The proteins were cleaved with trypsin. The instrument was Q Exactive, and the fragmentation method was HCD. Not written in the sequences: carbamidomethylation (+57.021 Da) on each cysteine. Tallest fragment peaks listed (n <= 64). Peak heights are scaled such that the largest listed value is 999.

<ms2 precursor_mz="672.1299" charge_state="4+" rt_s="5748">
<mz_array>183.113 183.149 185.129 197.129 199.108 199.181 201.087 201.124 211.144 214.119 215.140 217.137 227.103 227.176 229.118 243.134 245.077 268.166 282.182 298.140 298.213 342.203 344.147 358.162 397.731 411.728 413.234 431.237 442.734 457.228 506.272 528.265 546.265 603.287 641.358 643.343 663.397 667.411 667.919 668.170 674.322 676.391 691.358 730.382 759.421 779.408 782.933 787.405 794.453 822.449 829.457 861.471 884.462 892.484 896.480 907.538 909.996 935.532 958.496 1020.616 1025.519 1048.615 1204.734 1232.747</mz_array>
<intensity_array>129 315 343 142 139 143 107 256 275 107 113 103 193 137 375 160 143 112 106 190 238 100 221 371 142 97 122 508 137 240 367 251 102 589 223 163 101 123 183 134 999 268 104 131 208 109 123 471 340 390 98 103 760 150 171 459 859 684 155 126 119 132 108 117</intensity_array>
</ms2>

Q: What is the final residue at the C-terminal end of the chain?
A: It is arginine (R).

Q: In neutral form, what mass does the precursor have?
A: Evaluating 4 × (m/z − 1.00728) gives 2684.490 Da.

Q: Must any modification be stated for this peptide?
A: No, none to report.

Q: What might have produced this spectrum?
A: LDEVIALLPGAERPTILPLAGDQQR 0.99

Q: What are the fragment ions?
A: 201.124 a2, 229.118 b2, 268.166 internal LPG, 282.182 internal PLA, 298.213 internal IAL, 342.203 internal EVI, 344.147 internal DEV, 358.162 b3, 431.237 y3, 442.734 y8²⁺, 457.228 b4, 546.265 y4, 603.287 y5, 641.358 b6, 674.322 y6, 787.405 y7, 861.471 y16²⁺, 884.462 y8, 909.996 y17²⁺

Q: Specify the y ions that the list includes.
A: y3, y4, y5, y6, y7, y8, y16 and y17.

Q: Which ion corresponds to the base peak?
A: m/z: 674.322 | Ion: y6 | Description: the last 6 residues (AGDQQR), charge 1+